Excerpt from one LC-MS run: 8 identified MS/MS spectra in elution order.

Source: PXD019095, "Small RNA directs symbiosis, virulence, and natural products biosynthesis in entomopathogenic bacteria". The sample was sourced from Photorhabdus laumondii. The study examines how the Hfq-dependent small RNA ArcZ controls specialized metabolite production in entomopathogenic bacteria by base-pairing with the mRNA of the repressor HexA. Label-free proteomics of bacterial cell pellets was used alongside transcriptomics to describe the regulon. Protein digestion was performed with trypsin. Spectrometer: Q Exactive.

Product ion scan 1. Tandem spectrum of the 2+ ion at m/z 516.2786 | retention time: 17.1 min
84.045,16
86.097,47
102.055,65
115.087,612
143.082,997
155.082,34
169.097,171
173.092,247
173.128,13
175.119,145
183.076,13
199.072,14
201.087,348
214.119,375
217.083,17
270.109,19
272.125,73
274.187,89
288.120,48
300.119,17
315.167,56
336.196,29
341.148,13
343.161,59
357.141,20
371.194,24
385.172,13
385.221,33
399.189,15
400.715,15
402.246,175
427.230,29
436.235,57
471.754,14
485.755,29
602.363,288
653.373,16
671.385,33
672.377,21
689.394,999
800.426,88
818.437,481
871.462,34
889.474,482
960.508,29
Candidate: AAAESSIQVR (0.99)
Precursor error: +1.9 ppm | Intensity explained: 94% | Neutral mass: 1030.543 Da | Order taken from the database: S6-I7
Ion assignments: 175.119 = y(1) | 274.187 = y(2) | 402.246 = y(3) | 602.363 = y(5) | 689.394 = y(6) | 818.437 = y(7) | 889.474 = y(8) | 960.508 = y(9) | 143.082 = b(2) | 214.119 = b(3) | 343.161 = b(4) | 385.221 = y(3)-NH3 | 671.385 = y(6)-H2O | 336.196 = y(6)-H2O++ | 800.426 = y(7)-H2O | 400.715 = y(7)-H2O++ | 871.462 = y(8)-H2O | 436.235 = y(8)-H2O++ | 471.754 = y(9)-H2O++ | 115.087 = a(2) | 315.167 = a(4) | 173.092 = internal AE-CO | 183.076 = internal AE-H2O | 199.072 = internal ES-H2O | 201.087 = internal AE | 217.083 = internal ES | 270.109 = internal AES-H2O | 272.125 = internal AAE | 288.120 = internal AES | 84.045 = immonium E-H2O | 86.097 = immonium L/I | 102.055 = immonium E | 672.377 = y(6)-H2O M+1

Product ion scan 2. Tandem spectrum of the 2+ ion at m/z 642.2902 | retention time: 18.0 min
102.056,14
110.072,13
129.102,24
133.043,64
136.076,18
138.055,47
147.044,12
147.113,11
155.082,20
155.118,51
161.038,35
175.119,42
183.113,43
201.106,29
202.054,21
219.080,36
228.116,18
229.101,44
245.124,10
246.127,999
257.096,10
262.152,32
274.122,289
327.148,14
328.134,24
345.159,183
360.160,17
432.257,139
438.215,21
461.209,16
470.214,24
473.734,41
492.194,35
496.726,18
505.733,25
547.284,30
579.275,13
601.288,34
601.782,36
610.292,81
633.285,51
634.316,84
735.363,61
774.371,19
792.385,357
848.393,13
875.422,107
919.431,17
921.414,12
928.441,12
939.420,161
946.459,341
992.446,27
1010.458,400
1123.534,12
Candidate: C(cam)IAM(ox)GTSDGLSR (0.99)
Precursor error: +1.0 ppm | Intensity explained: 87% | Neutral mass: 1282.566 Da | Order taken from the database: G9-L10
Ion assignments: 175.119 = y(1) | 262.152 = y(2) | 432.257 = y(4) | 547.284 = y(5) | 634.316 = y(6) | 735.363 = y(7) | 792.385 = y(8) | 939.420 = y(9) | 470.214 = y(9)++ | 1010.458 = y(10) | 505.733 = y(10)++ | 1123.534 = y(11) | 274.122 = b(2) | 345.159 = b(3) | 492.194 = b(4) | 245.124 = y(2)-NH3 | 774.371 = y(8)-H2O | 875.422 = y(9)-CH4SO | 921.414 = y(9)-H2O | 438.215 = y(9)-CH4SO++ | 461.209 = y(9)-H2O++ | 946.459 = y(10)-CH4SO | 992.446 = y(10)-H2O | 473.734 = y(10)-CH4SO++ | 496.726 = y(10)-H2O++ | 327.148 = b(3)-H2O | 133.043 = a(1) | 246.127 = a(2) | 610.292 = precursor-CH4SO++ | 633.285 = precursor-H2O++ | 219.080 = internal AM(ox)

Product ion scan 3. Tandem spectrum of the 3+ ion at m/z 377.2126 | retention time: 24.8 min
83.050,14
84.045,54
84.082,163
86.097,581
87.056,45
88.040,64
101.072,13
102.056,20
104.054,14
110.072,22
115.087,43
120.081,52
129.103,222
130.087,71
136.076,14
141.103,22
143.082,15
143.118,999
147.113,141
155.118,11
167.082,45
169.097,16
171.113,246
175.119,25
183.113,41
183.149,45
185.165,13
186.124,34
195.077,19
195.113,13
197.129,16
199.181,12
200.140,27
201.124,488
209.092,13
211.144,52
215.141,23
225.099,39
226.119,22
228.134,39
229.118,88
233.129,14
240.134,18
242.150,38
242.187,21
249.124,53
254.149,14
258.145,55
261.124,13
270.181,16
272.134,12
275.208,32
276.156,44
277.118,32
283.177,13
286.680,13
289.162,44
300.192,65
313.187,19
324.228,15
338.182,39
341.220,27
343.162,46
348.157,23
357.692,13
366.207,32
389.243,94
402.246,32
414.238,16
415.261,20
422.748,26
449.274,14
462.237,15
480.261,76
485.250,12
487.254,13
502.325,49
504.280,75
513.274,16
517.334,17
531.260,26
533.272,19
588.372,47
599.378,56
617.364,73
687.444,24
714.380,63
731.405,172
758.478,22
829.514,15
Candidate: GIDLNLDNKK (0.99)
Precursor error: +1.8 ppm | Intensity explained: 70% | Neutral mass: 1128.616 Da | Order taken from the database: G1-I2, D7-N8
Ion assignments: 147.113 = y(1) | 275.208 = y(2) | 504.280 = y(4) | 617.364 = y(5) | 731.405 = y(6) | 366.207 = y(6)++ | 422.748 = y(7)++ | 480.261 = y(8)++ | 171.113 = b(2) | 129.103 = y(1)-H2O | 130.087 = y(1)-NH3 | 487.254 = y(4)-NH3 | 714.380 = y(6)-NH3 | 357.692 = y(6)-NH3++ | 414.238 = y(7)-NH3++ | 143.118 = a(2) | 258.145 = a(3) | 200.140 = internal LN-CO | 201.124 = internal ID-CO | 228.134 = internal LN | 229.118 = internal ID | 341.220 = internal LNL | 343.162 = internal DLN | 84.082 = immonium K-NH3 | 86.097 = immonium L/I | 87.056 = immonium N | 88.040 = immonium D

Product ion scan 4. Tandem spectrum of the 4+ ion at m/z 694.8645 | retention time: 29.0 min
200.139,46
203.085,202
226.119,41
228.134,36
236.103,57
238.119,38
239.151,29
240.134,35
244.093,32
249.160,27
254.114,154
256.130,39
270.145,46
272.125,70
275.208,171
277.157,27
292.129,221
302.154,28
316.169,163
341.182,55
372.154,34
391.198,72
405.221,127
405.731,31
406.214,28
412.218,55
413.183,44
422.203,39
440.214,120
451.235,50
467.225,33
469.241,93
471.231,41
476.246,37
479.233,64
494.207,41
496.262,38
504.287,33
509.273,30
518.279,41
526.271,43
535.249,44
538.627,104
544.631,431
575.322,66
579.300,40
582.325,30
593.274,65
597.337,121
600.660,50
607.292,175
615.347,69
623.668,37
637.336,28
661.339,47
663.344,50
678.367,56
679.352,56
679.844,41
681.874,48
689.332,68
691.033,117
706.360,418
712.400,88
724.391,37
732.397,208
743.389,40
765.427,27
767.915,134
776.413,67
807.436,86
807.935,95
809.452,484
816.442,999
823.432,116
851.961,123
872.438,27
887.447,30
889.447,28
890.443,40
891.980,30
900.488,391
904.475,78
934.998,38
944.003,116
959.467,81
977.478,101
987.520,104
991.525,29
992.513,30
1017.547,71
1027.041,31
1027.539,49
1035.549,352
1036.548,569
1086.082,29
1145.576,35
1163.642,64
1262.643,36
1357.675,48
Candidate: MAIYQVPSSPAPATAQKPEPPPQDKK (0.99)
Precursor error: +0.8 ppm | Intensity explained: 77% | Neutral mass: 2775.429 Da | Order taken from the database: M1-A2, A15-Q16, P18-E19, P22-D24
Ion assignments: 275.208 = y(2) | 615.347 = y(5) | 712.400 = y(6) | 809.452 = y(7) | 1035.549 = y(9) | 1163.642 = y(10) | 582.325 = y(10)++ | 681.874 = y(12)++ | 732.397 = y(13)++ | 767.915 = y(14)++ | 816.442 = y(15)++ | 544.631 = y(15)+++ | 851.961 = y(16)++ | 900.488 = y(17)++ | 600.660 = y(17)+++ | 944.003 = y(18)++ | 987.520 = y(19)++ | 691.033 = y(20)+++ | 203.085 = b(2) | 316.169 = b(3) | 479.233 = b(4) | 607.292 = b(5) | 706.360 = b(6) | 890.443 = b(8) | 977.478 = b(9) | 1145.576 = b(11) | 597.337 = y(5)-H2O | 1017.547 = y(9)-H2O | 509.273 = y(9)-H2O++ | 807.436 = y(15)-H2O++ | 807.935 = y(15)-NH3++ | 891.980 = y(17)-NH3++ | 934.998 = y(18)-H2O++ | 1027.041 = y(20)-H2O++ | 1027.539 = y(20)-NH3++ | 689.332 = b(6)-NH3 | 872.438 = b(8)-H2O | 959.467 = b(9)-H2O | 451.235 = a(4) | 579.300 = a(5) | 678.367 = a(6) | 200.139 = internal QV-CO | 226.119 = internal PQ | 228.134 = internal QV | 238.119 = internal SPA-H2O | 240.134 = internal APA | 244.093 = internal QD | 249.160 = internal IY-CO | 254.114 = internal PSS-H2O | 256.130 = internal SPA | 270.145 = internal PAT | 272.125 = internal PSS | 277.157 = internal IY | 292.129 = internal YQ | 341.182 = internal APAT | 391.198 = internal YQV | 412.218 = internal QVPS | 440.214 = internal PSSPA | 469.241 = internal PQDK | 476.246 = internal AIYQ | 504.287 = internal IYQV | 535.249 = internal PPPQD | 663.344 = internal PPPQDK

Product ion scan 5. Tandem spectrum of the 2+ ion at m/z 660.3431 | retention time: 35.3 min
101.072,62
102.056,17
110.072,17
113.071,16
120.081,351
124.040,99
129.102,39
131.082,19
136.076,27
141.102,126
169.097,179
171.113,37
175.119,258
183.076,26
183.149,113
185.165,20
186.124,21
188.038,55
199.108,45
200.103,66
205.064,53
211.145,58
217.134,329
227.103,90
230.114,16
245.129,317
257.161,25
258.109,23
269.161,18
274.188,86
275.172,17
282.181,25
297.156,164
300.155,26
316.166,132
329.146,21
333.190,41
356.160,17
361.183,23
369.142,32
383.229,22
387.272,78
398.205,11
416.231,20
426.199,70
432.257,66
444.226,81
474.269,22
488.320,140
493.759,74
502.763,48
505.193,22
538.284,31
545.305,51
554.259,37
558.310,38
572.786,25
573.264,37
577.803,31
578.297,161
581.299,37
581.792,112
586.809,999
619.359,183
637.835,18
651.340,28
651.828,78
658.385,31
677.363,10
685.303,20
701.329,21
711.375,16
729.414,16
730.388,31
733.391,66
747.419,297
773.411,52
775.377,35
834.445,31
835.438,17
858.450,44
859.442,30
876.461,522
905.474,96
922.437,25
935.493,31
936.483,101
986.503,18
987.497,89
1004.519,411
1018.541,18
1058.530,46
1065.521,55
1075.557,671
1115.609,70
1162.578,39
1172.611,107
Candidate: FPAQEQMTIVR (0.99)
Precursor error: +1.0 ppm | Intensity explained: 76% | Neutral mass: 1318.672 Da | Order taken from the database: none
Ion assignments: 175.119 = y(1) | 274.188 = y(2) | 387.272 = y(3) | 488.320 = y(4) | 619.359 = y(5) | 747.419 = y(6) | 876.461 = y(7) | 1004.519 = y(8) | 502.763 = y(8)++ | 1075.557 = y(9) | 538.284 = y(9)++ | 1172.611 = y(10) | 586.809 = y(10)++ | 245.129 = b(2) | 316.166 = b(3) | 444.226 = b(4) | 573.264 = b(5) | 701.329 = b(6) | 257.161 = y(2)-NH3 | 729.414 = y(6)-H2O | 730.388 = y(6)-NH3 | 858.450 = y(7)-H2O | 859.442 = y(7)-NH3 | 986.503 = y(8)-H2O | 987.497 = y(8)-NH3 | 493.759 = y(8)-H2O++ | 1058.530 = y(9)-NH3 | 577.803 = y(10)-H2O++ | 578.297 = y(10)-NH3++ | 217.134 = a(2) | 416.231 = a(4) | 651.340 = precursor-H2O++ | 651.828 = precursor-NH3++ | 141.102 = internal PA-CO | 169.097 = internal PA | 200.103 = internal AQ | 230.114 = internal QE-CO | 258.109 = internal QE | 297.156 = internal PAQ | 329.146 = internal AQE | 426.199 = internal PAQE | 554.259 = internal PAQEQ | 685.303 = internal PAQEQM | 101.072 = immonium Q | 102.056 = immonium E | 120.081 = immonium F

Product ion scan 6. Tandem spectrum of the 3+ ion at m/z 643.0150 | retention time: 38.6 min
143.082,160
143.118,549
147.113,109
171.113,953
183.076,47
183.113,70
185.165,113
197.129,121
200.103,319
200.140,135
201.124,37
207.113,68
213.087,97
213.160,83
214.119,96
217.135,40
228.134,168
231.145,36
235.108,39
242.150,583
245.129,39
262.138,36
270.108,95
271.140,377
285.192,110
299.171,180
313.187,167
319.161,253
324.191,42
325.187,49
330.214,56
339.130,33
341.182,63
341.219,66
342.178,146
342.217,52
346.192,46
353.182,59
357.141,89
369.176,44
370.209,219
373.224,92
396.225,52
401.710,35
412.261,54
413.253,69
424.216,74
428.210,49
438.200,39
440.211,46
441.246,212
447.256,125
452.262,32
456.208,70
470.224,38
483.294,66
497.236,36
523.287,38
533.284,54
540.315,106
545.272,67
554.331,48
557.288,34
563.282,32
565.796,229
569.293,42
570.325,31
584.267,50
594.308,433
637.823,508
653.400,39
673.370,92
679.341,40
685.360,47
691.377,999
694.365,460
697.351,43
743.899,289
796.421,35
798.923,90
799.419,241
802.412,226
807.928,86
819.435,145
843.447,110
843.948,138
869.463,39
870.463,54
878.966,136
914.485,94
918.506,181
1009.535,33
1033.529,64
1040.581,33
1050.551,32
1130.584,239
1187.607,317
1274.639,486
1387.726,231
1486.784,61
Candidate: VAAAQVLSGPDVQPFKGDK (0.99)
Precursor error: +1.1 ppm | Intensity explained: 86% | Neutral mass: 1926.023 Da | Order taken from the database: P14-F15
Ion assignments: 147.113 = y(1) | 262.138 = y(2) | 319.161 = y(3) | 447.256 = y(4) | 691.377 = y(6) | 346.192 = y(6)++ | 819.435 = y(7) | 918.506 = y(8) | 1033.529 = y(9) | 1130.584 = y(10) | 565.796 = y(10)++ | 1187.607 = y(11) | 1274.639 = y(12) | 637.823 = y(12)++ | 1387.726 = y(13) | 694.365 = y(13)++ | 1486.784 = y(14) | 743.899 = y(14)++ | 807.928 = y(15)++ | 843.447 = y(16)++ | 878.966 = y(17)++ | 914.485 = y(18)++ | 171.113 = b(2) | 242.150 = b(3) | 313.187 = b(4) | 441.246 = b(5) | 540.315 = b(6) | 653.400 = b(7) | 1009.535 = b(11) | 673.370 = y(6)-H2O | 802.412 = y(7)-NH3 | 401.710 = y(7)-NH3++ | 557.288 = y(10)-NH3++ | 685.360 = y(13)-H2O++ | 798.923 = y(15)-H2O++ | 799.419 = y(15)-NH3++ | 424.216 = b(5)-NH3 | 523.287 = b(6)-NH3 | 796.421 = b(16)-NH3++ | 143.118 = a(2) | 285.192 = a(4) | 413.253 = a(5) | 143.082 = internal AA | 183.113 = internal LS-H2O | 185.165 = internal VL-CO | 200.103 = internal AQ | 200.140 = internal QV-CO | 201.124 = internal LS | 213.087 = internal PD | 213.160 = internal VL | 214.119 = internal AAA | 217.135 = internal PF-CO | 228.134 = internal QV | 245.129 = internal PF | 270.108 = internal GPD | 271.140 = internal AAQ | 299.171 = internal AQV | 325.187 = internal VQP | 341.219 = internal QVL | 342.178 = internal AAAQ | 357.141 = internal SGPD | 369.176 = internal GPDV | 370.209 = internal AAQV | 373.224 = internal PFK | 412.261 = internal AQVL | 440.211 = internal PDVQ | 545.272 = internal PFKGD | 843.948 = y(16)++ M+1

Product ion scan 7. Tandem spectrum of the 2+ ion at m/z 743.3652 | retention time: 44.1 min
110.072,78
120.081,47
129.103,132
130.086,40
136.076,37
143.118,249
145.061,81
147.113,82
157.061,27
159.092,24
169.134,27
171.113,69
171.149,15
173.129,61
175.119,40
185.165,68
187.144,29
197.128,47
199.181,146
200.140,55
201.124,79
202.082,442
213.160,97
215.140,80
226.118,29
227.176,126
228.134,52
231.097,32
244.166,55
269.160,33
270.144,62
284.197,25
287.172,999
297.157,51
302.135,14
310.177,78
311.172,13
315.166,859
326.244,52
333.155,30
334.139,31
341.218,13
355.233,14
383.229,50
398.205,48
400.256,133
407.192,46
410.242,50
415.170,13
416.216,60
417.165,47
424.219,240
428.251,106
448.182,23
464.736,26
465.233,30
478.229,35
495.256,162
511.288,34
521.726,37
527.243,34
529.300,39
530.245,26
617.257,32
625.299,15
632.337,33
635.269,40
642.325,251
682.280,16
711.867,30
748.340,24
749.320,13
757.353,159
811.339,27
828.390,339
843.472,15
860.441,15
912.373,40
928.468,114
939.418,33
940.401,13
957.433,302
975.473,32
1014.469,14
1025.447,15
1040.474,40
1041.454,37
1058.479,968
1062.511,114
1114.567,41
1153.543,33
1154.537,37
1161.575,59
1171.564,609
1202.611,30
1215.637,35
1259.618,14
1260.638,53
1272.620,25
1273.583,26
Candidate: SGGIITEADFANYK (0.99)
Precursor error: +0.8 ppm | Intensity explained: 80% | Neutral mass: 1484.716 Da | Order taken from the database: S1-G2
Ion assignments: 147.113 = y(1) | 310.177 = y(2) | 424.219 = y(3) | 495.256 = y(4) | 642.325 = y(5) | 757.353 = y(6) | 828.390 = y(7) | 957.433 = y(8) | 1058.479 = y(9) | 1171.564 = y(10) | 145.061 = b(2) | 202.082 = b(3) | 315.166 = b(4) | 428.251 = b(5) | 529.300 = b(6) | 1062.511 = b(11) | 129.103 = y(1)-H2O | 130.086 = y(1)-NH3 | 407.192 = y(3)-NH3 | 478.229 = y(4)-NH3 | 625.299 = y(5)-NH3 | 939.418 = y(8)-H2O | 940.401 = y(8)-NH3 | 1040.474 = y(9)-H2O | 1041.454 = y(9)-NH3 | 1153.543 = y(10)-H2O | 1154.537 = y(10)-NH3 | 297.157 = b(4)-H2O | 410.242 = b(5)-H2O | 511.288 = b(6)-H2O | 287.172 = a(4) | 400.256 = a(5) | 143.118 = internal GI-CO | 171.113 = internal GI | 187.144 = internal IT-CO | 197.128 = internal IT-H2O | 199.181 = internal II-CO | 215.140 = internal IT | 227.176 = internal II | 228.134 = internal GGI | 231.097 = internal TE | 284.197 = internal GII | 302.135 = internal TEA | 333.155 = internal FAN | 334.139 = internal ADF | 341.218 = internal GGII | 417.165 = internal TEAD | 448.182 = internal DFAN | 120.081 = immonium F | 136.076 = immonium Y

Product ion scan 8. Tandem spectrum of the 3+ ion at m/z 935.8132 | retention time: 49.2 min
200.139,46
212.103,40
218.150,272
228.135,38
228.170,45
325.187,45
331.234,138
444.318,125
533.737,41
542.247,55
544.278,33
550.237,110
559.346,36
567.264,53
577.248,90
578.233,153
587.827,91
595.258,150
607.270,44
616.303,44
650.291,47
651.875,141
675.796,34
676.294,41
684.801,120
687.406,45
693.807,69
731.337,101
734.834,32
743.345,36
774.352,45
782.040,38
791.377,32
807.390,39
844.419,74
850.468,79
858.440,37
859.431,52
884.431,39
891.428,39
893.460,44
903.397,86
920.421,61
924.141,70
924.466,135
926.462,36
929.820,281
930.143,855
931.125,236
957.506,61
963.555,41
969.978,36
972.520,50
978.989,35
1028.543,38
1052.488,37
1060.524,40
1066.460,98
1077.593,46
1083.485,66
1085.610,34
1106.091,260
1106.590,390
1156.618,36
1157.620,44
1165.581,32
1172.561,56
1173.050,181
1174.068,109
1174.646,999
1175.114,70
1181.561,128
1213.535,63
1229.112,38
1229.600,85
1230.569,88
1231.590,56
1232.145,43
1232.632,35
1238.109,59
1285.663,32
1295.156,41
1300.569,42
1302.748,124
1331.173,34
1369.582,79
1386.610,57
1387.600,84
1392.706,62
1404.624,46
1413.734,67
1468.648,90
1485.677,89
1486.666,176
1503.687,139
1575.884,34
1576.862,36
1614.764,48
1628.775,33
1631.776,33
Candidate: QSQNHPVEYFSSVKPNLYQDIIAK (0.99)
Precursor error: +1.6 ppm | Intensity explained: 71% | Neutral mass: 2804.418 Da | Order taken from the database: Q1-H5, P6-V7, A23-K24
Ion assignments: 218.150 = y(2) | 331.234 = y(3) | 444.318 = y(4) | 559.346 = y(5) | 687.406 = y(6) | 850.468 = y(7) | 963.555 = y(8) | 1077.593 = y(9) | 1174.646 = y(10) | 587.827 = y(10)++ | 1302.748 = y(11) | 651.875 = y(11)++ | 1575.884 = y(14) | 1106.091 = y(19)++ | 595.258 = b(5) | 791.377 = b(7) | 920.421 = b(8) | 1083.485 = b(9) | 542.247 = b(9)++ | 1404.624 = b(12) | 1503.687 = b(13) | 1631.776 = b(14) | 1181.561 = b(20)++ | 1238.109 = b(21)++ | 200.139 = y(2)-H2O | 1157.620 = y(10)-NH3 | 577.248 = b(5)-H2O | 578.233 = b(5)-NH3 | 774.352 = b(7)-NH3 | 903.397 = b(8)-NH3 | 1066.460 = b(9)-NH3 | 533.737 = b(9)-NH3++ | 1213.535 = b(10)-NH3 | 607.270 = b(10)-NH3++ | 1300.569 = b(11)-NH3 | 650.291 = b(11)-H2O++ | 1386.610 = b(12)-H2O | 1387.600 = b(12)-NH3 | 693.807 = b(12)-H2O++ | 1485.677 = b(13)-H2O | 1486.666 = b(13)-NH3 | 743.345 = b(13)-H2O++ | 1614.764 = b(14)-NH3 | 807.390 = b(14)-H2O++ | 969.978 = b(17)-NH3++ | 1172.561 = b(20)-H2O++ | 1173.050 = b(20)-NH3++ | 1229.600 = b(21)-NH3++ | 567.264 = a(5) | 930.143 = precursor-NH3+++ | 212.103 = internal PN | 228.135 = internal NL | 228.170 = internal VK | 325.187 = internal PNL | 616.303 = internal PNLYQ | 731.337 = internal PNLYQD | 1106.590 = y(19)++ M+1 | 1576.862 = y(14) M+1